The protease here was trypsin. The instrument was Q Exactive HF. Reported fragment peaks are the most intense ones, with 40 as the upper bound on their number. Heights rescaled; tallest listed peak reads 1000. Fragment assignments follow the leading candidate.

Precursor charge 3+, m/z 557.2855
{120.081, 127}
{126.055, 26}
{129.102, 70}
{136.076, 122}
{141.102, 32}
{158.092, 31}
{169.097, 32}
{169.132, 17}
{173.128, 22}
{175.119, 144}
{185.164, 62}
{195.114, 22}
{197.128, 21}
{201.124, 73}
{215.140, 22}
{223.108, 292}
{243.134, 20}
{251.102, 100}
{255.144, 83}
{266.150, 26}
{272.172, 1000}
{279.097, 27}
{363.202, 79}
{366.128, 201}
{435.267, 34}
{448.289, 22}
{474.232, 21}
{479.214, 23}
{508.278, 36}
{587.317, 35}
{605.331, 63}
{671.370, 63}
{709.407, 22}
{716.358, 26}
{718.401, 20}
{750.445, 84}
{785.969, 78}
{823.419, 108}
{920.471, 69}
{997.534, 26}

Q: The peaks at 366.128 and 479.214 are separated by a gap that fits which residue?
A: Difference 113.086, in line with leucine or isoleucine (L/I) (residue mass 113.084).

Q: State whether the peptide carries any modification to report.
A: The answer is no.

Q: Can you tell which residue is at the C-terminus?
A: Arginine, symbol R.

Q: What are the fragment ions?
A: 175.119 = y(1), 272.172 = y(2), 474.232 = y(4), 587.317 = y(5), 716.358 = y(6), 997.534 = y(9), 251.102 = b(2), 366.128 = b(3), 479.214 = b(4), 158.092 = y(1)-NH3, 255.144 = y(2)-NH3, 223.108 = a(2), 141.102 = internal-PA-CO, 169.097 = internal-PA, 173.128 = internal-LS-CO, 195.114 = internal-PP, 201.124 = internal-LS, 215.140 = internal-LE-CO, 243.134 = internal-LE, 266.150 = internal-PPA, 279.097 = internal-YD, 363.202 = internal-PPPA, 508.278 = internal-PPALE, 605.331 = internal-PPPALE, 136.076 = immonium Y

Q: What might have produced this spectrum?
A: SYDIPPPALELSDPR
ID confidence: very strong, 99%